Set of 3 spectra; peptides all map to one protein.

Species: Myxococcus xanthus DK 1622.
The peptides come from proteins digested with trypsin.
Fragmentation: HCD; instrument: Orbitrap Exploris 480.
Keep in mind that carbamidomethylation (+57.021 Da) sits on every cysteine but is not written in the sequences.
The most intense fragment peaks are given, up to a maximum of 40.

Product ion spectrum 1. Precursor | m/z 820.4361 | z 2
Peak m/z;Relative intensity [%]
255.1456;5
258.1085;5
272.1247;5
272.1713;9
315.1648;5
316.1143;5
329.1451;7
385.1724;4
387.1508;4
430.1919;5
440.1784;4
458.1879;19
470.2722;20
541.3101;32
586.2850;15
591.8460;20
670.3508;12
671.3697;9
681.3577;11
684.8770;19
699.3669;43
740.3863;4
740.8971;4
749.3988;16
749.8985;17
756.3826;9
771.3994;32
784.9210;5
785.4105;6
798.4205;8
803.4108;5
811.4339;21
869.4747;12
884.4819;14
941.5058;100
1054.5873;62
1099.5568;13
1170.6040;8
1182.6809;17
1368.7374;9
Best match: AAEGEKLGLTEAPTPR (firm, 99%)
Interpreted peaks:
255.1456,y2-NH3
258.1085,internal AEG
272.1247,b3
272.1713,y2
315.1648,internal GEK
316.1143,internal EGE
329.1451,b4
387.1508,internal AEGE
430.1919,a5
440.1784,b5-H2O
458.1879,b5
470.2722,y4
541.3101,y5
586.2850,b6
591.8460,y11^2
670.3508,y6
671.3697,a7
681.3577,b7-H2O
684.8770,y13^2
699.3669,b7
740.3863,y14-H2O^2
749.3988,y14^2
749.8985,y14^2 isotope
756.3826,b8
771.3994,y7
784.9210,y15^2
811.4339,precursor-H2O^2
869.4747,b9
884.4819,y8
941.5058,y9
1054.5873,y10
1099.5568,b11
1170.6040,b12
1182.6809,y11
1368.7374,y13

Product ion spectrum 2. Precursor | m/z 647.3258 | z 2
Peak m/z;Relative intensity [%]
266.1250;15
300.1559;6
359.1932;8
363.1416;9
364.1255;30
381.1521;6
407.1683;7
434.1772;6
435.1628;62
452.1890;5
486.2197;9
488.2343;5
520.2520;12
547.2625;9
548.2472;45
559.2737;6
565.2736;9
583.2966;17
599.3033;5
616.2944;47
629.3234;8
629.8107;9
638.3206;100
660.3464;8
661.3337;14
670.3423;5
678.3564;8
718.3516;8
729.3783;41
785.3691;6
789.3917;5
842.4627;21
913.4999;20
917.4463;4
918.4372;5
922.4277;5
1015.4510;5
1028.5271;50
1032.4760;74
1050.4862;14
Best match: QHDALLGAEDPK (firm, 99%)
Interpreted peaks:
266.1250,b2
300.1559,internal DAL
359.1932,y3
363.1416,b3-H2O
364.1255,b3-NH3
381.1521,b3
434.1772,b4-H2O
435.1628,b4-NH3
452.1890,b4
488.2343,y4
547.2625,b5-H2O
548.2472,b5-NH3
559.2737,y5
565.2736,b5
583.2966,y11^2
616.2944,y6
638.3206,precursor-H2O^2
660.3464,b6-H2O
661.3337,b6-NH3
678.3564,b6
718.3516,b7-NH3
729.3783,y7
789.3917,b8-NH3
842.4627,y8
913.4999,y9
917.4463,b9-H2O
918.4372,b9-NH3
1028.5271,y10
1032.4760,b10-H2O
1050.4862,b10

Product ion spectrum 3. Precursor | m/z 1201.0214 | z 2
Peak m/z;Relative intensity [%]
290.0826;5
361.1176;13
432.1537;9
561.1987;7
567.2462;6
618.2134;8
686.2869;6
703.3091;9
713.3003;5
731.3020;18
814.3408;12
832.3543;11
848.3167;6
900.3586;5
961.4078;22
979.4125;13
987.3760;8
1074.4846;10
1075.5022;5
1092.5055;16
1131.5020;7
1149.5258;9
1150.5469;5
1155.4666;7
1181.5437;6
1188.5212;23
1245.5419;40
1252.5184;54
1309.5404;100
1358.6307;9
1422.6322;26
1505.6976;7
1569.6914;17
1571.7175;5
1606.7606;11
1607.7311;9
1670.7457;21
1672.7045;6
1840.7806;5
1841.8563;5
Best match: ACEAEGLTFIGPPASAM(ox)DSM(ox)GEK (firm, 99%)
Interpreted peaks:
290.0826,internal CE
361.1176,b3
432.1537,b4
561.1987,b5
567.2462,y5
618.2134,b6
703.3091,y14-NH3^2
713.3003,b7-H2O
731.3020,b7
814.3408,b8-H2O
832.3543,b8
961.4078,b9-H2O
979.4125,b9
987.3760,y9
1074.4846,b10-H2O
1092.5055,b10
1131.5020,b11-H2O
1149.5258,b11
1155.4666,y11
1188.5212,y12-CH4SO
1245.5419,y13-CH4SO
1252.5184,y12
1309.5404,y13
1358.6307,y14-CH4SO
1422.6322,y14
1505.6976,y15-CH4SO
1569.6914,y15
1670.7457,y16

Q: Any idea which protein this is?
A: Propionyl-CoA carboxylase, alpha subunit (pccA, Q1DDA2).

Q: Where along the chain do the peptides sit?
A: ACEAEGLTFIGPPASAMDSMGEK (96-118), AAEGEKLGLTEAPTPR (317-332), QHDALLGAEDPK (445-456).

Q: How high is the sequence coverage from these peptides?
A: The sequence coverage is 51 of 505 residues, equal to 10%.